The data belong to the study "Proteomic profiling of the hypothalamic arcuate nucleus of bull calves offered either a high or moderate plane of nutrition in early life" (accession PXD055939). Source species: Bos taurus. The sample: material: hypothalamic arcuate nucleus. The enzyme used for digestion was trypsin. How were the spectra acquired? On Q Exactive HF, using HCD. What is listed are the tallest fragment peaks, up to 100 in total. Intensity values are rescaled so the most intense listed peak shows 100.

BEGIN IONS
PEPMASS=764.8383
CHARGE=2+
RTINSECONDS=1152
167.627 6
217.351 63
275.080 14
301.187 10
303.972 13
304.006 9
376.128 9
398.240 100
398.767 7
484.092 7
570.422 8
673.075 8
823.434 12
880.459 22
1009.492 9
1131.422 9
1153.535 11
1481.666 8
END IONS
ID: C(+57.02)NTGSEGPEAQPPGK
ID confidence: secure, 99%
Next best: none close
Modified residues: carbamidomethylation on C1; Elemental formula: C61H97N19O25S; Backbone bonds with an ion: 7 of 14; Source protein: Phosphatidylinositol transfer protein membrane associated 1 (PITPNM1, A0AAA9TJJ3); Taxon: Bos taurus; Stretches of unproven order: C1-N2, G4-S5, P8-Q11, P13-K15
What each peak is: 398.240 y4 | 880.459 y9 | 275.080 b2 | 823.434 y8 | 1153.535 y12 | 301.187 y3 | 1009.492 y10 | 1131.422 b11 | 376.128 b3